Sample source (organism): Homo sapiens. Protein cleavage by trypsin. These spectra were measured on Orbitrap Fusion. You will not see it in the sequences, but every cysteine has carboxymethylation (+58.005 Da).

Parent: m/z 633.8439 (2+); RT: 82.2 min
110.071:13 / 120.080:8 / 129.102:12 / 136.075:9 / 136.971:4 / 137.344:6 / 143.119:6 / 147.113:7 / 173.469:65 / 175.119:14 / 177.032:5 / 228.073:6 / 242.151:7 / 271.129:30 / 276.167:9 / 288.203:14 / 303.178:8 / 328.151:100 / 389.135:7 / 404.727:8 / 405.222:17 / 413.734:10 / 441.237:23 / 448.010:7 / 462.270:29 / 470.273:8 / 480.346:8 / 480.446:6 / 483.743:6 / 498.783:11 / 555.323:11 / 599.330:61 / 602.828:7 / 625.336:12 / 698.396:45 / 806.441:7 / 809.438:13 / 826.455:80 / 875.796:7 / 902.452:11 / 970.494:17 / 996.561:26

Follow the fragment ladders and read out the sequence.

The precursor ion (m/z 633.8439, charge 2+) has a neutral mass of 1265.673 Da.

y ladder, read from the C-terminal end, beginning with water plus a proton (19.018):
y1 175.119: +156.101 = R
y2 276.167: +101.048 = T
y4 462.270: +186.103 = a gap that may be S + V (this step gives no order)
y5 599.330: +137.060 = H
y6 698.396: +99.066 = V
y7 826.455: +128.059 = Q
y9 996.561: +170.106 = a gap that may be A + V, or G + L/I (this step gives no order)
Taking the last y ion from MH+ leaves 270.12 = an unresolved gap

b ladder, read from the N-terminal end, beginning with a proton (1.007):
b? 271.129: +270.122 = an unresolved gap
b? 328.151: +57.022 = G
b? 441.237: +113.086 = L/I

Sequence with mass gaps: {270.122}GLQVH{186.103}TR. L = Leu or Ile.

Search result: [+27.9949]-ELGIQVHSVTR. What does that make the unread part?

[+27.9949]-EL accounts for the 270.122 gap (calc. 270.122).
SV accounts for the 186.103 gap (calc. 186.100).
Peptide mass: 1265.673 Da (calculated).

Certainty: 0.90
Marked peaks:
110.071	imm H
175.119	y1+
242.151	IQ internal
271.129	b2+
276.167	y2+
328.151	b3+
404.727	y7-H2O++
405.222	y7-NH3++
413.734	y7++
441.237	b4+
462.270	y4+
470.273	y8++
498.783	y9++
555.323	y10++
599.330	y5+
625.336	precursor-NH3++
698.396	y6+
826.455	y7+
996.561	y9+